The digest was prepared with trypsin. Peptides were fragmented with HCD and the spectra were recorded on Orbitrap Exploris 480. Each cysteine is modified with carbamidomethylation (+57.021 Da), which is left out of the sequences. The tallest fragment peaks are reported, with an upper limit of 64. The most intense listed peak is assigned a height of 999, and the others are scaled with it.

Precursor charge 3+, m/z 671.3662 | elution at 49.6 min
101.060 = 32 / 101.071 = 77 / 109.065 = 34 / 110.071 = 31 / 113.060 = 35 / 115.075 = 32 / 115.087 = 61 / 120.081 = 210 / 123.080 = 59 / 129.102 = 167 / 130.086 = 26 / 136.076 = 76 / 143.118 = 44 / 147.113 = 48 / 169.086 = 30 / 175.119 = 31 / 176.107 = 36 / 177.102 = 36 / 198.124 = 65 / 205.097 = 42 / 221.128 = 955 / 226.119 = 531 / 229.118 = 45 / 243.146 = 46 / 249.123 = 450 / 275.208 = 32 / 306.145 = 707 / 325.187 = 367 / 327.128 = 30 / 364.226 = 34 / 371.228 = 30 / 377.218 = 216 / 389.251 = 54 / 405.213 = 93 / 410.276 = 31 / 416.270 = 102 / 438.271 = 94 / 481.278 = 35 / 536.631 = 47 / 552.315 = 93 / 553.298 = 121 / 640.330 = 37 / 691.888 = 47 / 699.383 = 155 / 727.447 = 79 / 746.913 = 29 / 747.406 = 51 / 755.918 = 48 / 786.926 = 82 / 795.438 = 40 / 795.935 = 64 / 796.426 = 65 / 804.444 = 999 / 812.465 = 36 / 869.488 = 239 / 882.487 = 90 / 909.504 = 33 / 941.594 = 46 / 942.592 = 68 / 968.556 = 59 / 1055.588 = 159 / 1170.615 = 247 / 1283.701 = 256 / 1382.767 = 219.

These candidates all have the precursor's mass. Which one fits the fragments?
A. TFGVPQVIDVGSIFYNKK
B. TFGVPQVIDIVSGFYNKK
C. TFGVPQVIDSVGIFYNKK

It is C, TFGVPQVIDSVGIFYNKK. Series b and y, matched ions: 17 for A, 16 for B and 19 for C.

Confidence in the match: confident
Peak annotations: {"101.07": "immonium Q", "120.08": "immonium F", "129.10": "y1-H2O+", "130.09": "y1-NH3+", "136.08": "immonium Y", "147.11": "y1+", "177.10": "internal FG-CO", "198.12": "internal PQ-CO", "205.10": "internal FG", "221.13": "a2+", "226.12": "internal PQ", "229.12": "internal ID", "243.15": "internal NK", "249.12": "b2+", "275.21": "y2+", "306.15": "b3+", "325.19": "internal VPQ", "377.22": "a4+", "389.25": "y3+", "405.21": "b4+", "438.27": "internal PQVI", "552.32": "y4+", "553.30": "internal PQVID", "640.33": "internal PQVIDS", "691.89": "y12++", "699.38": "y5+", "746.91": "y13-H2O++", "747.41": "y13-NH3++", "755.92": "y13++", "795.44": "y6-NH3+", "795.94": "y14-NH3++", "804.44": "y14++", "812.47": "y6+", "869.49": "y7+", "882.49": "y16++", "968.56": "y8+", "1055.59": "y9+", "1170.62": "y10+", "1283.70": "y11+", "1382.77": "y12+"}